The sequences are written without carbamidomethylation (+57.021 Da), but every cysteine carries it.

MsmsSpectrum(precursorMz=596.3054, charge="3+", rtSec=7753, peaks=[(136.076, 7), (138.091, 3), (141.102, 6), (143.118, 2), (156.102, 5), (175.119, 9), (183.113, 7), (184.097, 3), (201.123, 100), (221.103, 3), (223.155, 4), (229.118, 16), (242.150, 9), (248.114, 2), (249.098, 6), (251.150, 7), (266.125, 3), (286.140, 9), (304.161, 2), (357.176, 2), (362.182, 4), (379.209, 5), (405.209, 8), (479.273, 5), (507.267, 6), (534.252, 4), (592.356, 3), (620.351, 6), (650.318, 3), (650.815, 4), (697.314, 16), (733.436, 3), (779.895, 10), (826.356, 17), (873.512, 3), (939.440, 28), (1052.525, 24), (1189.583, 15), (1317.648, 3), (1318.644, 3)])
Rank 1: DLGAIQHLLEYETER (high, 99%)
Chemical formula: C78H123N21O27 | Theoretical neutral mass: 1785.8897 Da | Matched intensity: 82% | Bond coverage: 13 of 14 | Protein match: Ubiquinone biosynthesis monooxygenase COQ6, mitochondrial (COQ6, A0A8C4F4T4) | Location: 416-430 | Organism: Dicentrarchus labrax | Order taken from the database: D1-L2
Fragment ions:
175.119 → y1
304.161 → y2
405.209 → y3
534.252 → y4
697.314 → y5
826.356 → y6
939.440 → y7
1052.525 → y8
1189.583 → y9
1317.648 → y10
779.895 → y13^2
229.118 → b2
286.140 → b3
357.176 → b4
650.318 → y10-18^2
650.815 → y10-17^2
201.123 → a2
223.155 → internal HL-28
242.150 → internal IQ
251.150 → internal HL
266.125 → internal QH
379.209 → internal IQH
136.076 → Y immonium
1318.644 → y10+i

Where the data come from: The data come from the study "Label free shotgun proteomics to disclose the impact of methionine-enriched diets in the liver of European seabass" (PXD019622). Organism: Dicentrarchus labrax. Experimental condition: material: liver; time: 85 days of feeding. Peptides were generated by digestion with trypsin. MS used: Q Exactive.